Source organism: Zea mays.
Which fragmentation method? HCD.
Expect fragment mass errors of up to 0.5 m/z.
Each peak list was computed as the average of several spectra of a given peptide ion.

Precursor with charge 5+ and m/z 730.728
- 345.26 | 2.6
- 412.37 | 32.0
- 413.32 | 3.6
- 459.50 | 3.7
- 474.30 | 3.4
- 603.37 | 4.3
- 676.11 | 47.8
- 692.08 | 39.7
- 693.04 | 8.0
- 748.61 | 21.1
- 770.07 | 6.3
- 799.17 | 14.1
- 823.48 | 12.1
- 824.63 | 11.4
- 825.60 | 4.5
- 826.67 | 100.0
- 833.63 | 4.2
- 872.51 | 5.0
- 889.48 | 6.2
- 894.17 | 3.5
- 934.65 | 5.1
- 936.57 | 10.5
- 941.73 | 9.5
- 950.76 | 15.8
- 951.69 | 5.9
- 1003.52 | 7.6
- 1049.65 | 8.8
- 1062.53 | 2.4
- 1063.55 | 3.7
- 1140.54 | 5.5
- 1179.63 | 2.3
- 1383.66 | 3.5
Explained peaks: 412.37 (b7++); 676.11 (b12++); 692.08 (y13++); 748.61 (y14++); 799.17 (y15++); 823.48 (b7+); 826.67 (b15++); 936.57 (b8+); 941.73 (y18-H2O++); 950.76 (y18++); 1003.52 (y9+); 1049.65 (b9+); 1140.54 (y10+)
Proposed peptides: {"RSTDEPHLLEGDADDVDTSTIGANHDQPGENSEK": "90%"}
Explained intensity: 78%
Cleavages seen: 11 of 33